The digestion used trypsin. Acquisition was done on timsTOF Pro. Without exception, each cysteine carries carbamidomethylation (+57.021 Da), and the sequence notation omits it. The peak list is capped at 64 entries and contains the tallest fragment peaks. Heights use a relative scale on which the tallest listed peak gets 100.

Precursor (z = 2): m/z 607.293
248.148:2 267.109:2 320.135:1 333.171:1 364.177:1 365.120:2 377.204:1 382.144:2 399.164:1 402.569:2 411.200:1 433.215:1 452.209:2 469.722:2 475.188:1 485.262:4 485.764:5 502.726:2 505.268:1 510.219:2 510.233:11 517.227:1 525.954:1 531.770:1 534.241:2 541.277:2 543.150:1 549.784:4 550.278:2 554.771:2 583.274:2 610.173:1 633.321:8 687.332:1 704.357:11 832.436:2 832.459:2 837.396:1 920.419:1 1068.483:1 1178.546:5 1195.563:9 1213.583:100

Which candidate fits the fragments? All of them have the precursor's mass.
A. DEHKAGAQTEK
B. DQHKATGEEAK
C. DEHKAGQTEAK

DEHKAGAQTEK, option A.

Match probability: 0.99
Annotated peaks:
377.204,y3
469.722,b9^2+
485.262,y9^2+
505.268,y4
510.233,b4
534.241,b10^2+
541.277,y10-17^2+
549.784,y10^2+
633.321,y6
687.332,y7-17
704.357,y7
832.459,y8
837.396,b8
920.419,b9-18
1213.583,precursor